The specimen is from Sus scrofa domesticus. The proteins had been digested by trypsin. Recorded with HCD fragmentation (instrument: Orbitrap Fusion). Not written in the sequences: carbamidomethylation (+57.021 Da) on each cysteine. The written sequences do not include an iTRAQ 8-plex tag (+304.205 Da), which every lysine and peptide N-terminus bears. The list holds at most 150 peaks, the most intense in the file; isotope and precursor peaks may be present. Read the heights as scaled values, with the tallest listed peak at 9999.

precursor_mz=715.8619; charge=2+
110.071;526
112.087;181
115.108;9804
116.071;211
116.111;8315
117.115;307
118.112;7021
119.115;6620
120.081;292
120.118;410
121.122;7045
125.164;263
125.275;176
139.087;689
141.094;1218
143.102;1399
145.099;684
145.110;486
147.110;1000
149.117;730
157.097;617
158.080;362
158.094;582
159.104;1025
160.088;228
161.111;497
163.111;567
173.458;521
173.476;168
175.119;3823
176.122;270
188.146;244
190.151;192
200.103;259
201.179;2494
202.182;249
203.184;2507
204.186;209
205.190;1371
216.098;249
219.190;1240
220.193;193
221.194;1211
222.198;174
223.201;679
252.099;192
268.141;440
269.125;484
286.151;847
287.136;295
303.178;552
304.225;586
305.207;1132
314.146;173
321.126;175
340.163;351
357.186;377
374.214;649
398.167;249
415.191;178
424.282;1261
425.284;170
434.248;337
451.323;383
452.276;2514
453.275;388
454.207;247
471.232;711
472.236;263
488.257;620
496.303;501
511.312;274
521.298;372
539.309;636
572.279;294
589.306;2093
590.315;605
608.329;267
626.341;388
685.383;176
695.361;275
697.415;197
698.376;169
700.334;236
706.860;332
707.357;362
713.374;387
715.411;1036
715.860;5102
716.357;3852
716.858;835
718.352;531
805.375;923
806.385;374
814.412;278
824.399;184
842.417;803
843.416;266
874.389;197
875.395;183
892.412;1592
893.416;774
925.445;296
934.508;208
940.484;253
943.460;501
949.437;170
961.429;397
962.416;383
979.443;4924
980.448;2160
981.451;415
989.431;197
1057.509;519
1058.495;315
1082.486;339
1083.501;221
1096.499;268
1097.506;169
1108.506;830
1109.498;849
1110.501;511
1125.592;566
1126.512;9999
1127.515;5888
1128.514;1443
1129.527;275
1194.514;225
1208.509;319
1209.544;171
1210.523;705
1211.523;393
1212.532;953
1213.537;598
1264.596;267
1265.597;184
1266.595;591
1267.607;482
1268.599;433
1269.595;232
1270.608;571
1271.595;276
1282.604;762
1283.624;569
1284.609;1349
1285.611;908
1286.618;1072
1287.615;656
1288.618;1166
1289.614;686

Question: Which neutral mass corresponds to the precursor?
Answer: Result 1429.709 Da; calc: (m/z − 1.00728) × 2.

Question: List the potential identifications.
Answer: FSSSETNAQR
Match probability: 0.99

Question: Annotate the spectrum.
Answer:
112.09,immonium R-NH3
115.11,reporter
116.11,reporter
117.12,reporter
118.11,reporter
119.12,reporter
120.12,reporter
121.12,reporter
158.09,y1-NH3
175.12,y1
176.12,y1 isotope
269.13,internal-TNA-H2O
286.15,y2-NH3
287.14,internal-TNA
303.18,y2
314.15,internal-NAQ
357.19,y3-NH3
374.21,y3
415.19,internal-TNAQ
424.28,a1
425.28,a1 isotope
452.28,b1
453.28,b1 isotope
471.23,y4-NH3
472.24,y4-NH3 isotope
488.26,y4
511.31,a2
521.30,b2-H2O
539.31,b2
572.28,y5-NH3
589.31,y5
590.32,y5 isotope
608.33,b3-H2O
626.34,b3
685.38,a4
695.36,b4-H2O
700.33,y6-H2O
706.86,prec-H2O^2
707.36,prec-NH3^2
713.37,b4
715.86,prec^2
716.36,prec^2 isotope
716.86,prec^2 2nd isotope
718.35,y6
805.38,y7
806.39,y7 isotope
824.40,b5-H2O
842.42,b5
843.42,b5 isotope
874.39,y8-H2O
875.40,y8-H2O isotope
892.41,y8
893.42,y8 isotope
925.45,b6-H2O
943.46,b6
961.43,y9-H2O
962.42,y9-NH3
979.44,y9
980.45,y9 isotope
981.45,y9 2nd isotope
1057.51,b7